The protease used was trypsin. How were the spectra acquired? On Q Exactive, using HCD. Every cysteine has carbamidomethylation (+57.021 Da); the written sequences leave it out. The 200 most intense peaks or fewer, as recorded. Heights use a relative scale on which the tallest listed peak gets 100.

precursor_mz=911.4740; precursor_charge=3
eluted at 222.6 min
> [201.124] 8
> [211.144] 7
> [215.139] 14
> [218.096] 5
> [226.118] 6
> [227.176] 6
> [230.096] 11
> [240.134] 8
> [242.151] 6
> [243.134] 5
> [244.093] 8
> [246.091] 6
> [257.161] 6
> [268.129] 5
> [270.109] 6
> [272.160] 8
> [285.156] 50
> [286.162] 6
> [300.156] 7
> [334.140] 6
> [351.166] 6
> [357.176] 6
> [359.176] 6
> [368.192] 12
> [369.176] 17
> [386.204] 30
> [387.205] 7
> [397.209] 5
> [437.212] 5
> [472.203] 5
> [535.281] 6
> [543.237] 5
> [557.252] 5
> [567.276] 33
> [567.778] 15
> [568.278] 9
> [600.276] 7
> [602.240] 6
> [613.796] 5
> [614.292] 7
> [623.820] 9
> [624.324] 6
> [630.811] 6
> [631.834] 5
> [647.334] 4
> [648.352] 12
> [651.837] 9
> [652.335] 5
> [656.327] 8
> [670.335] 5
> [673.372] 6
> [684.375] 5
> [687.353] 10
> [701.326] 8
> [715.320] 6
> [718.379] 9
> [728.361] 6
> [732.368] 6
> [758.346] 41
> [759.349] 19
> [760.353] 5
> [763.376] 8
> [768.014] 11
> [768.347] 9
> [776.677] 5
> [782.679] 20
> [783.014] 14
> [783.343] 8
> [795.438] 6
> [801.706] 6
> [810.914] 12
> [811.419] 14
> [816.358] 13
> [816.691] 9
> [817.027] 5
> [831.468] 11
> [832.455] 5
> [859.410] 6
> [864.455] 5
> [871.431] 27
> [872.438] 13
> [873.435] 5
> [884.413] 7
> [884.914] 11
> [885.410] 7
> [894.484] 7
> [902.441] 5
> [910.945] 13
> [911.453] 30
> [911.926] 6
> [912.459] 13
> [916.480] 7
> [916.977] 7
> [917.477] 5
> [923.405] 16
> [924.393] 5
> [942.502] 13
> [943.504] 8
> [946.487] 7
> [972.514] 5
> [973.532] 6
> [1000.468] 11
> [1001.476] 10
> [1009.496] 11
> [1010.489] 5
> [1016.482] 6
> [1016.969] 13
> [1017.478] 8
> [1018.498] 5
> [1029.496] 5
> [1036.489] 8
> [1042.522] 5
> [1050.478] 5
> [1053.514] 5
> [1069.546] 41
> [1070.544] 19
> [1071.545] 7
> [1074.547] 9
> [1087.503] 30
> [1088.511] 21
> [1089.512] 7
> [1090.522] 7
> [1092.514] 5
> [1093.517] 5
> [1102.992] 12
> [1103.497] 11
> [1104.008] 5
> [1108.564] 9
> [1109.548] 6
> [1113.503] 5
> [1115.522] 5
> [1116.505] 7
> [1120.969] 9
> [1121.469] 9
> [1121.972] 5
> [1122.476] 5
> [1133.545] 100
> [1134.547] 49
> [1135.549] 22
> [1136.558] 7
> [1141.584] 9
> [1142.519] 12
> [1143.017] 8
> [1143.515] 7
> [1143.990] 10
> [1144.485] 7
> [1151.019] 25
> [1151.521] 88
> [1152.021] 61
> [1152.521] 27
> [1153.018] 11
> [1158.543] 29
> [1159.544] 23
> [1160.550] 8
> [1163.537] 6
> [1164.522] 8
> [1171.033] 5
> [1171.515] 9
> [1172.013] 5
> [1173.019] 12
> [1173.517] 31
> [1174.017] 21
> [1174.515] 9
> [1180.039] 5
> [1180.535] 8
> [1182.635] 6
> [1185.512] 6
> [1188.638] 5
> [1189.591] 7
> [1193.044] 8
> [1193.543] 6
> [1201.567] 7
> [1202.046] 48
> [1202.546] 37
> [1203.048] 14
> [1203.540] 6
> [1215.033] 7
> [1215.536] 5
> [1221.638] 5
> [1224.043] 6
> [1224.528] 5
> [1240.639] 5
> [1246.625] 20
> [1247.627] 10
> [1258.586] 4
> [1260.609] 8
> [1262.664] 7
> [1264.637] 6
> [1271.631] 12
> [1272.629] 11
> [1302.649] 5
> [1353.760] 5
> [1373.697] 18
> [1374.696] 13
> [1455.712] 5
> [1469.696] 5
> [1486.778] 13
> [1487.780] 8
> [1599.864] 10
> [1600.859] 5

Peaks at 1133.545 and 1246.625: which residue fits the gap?
The difference is 113.080, which corresponds to leucine or isoleucine (L/I), residue mass 113.084.

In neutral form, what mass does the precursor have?
The calculation (m/z − 1.00728) × 3 returns 2731.400 Da.

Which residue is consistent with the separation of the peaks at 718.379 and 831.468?
A gap of 113.089 fits leucine or isoleucine (L/I), residue mass 113.084.

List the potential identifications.
* IEKFEAIDQIDAILPLCDGVM(+15.99)VAR - 0.99

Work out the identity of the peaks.
y10 (1133.545), y10 iso1 (1134.547), y10-CH4SO (1069.546), y10++ (567.276), y10 iso2 (1135.549), y11 (1246.625), y10-CH4SO iso1 (1070.544), b12 (1373.697), y8 (923.405), y10++ iso1 (567.778), a2 (215.139), b13 (1486.778), b12 iso1 (1374.696), y6 (648.352), b7 (831.468), b12++ (687.353), b14 (1599.864), y11 iso1 (1247.627), b11++ (651.837), b9 (1074.547), y10++ iso2 (568.278), y11++ (623.820), b6 (718.379), b13 iso1 (1487.780), y7 (763.376), y9 (1036.489), y10-NH3 (1116.505), y10-CH4SO iso2 (1071.545), b8 (946.487), AID internal (300.156), y10 iso3 (1136.558), y11-CH4SO (1182.635), y8-CH4SO (859.410), IDQ internal (357.176), y11++ iso1 (624.324), b11++ iso1 (652.335), b11 (1302.649), y10-H2O (1115.522), DQID internal (472.203), b14 iso1 (1600.859), b2 (243.134), b5 (647.334)

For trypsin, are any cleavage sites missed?
Missed sites: 1, after K3.

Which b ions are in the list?
b2, b5, b6, b7, b8, b9, b11, b12, b13 and b14.

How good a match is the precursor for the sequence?
The deviation from the calculated m/z of 911.4714 is +2.8 ppm.

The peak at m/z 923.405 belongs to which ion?
m/z: 923.405 | Ion: y8 | Description: the last 8 residues (CDGVMVAR), charge 1+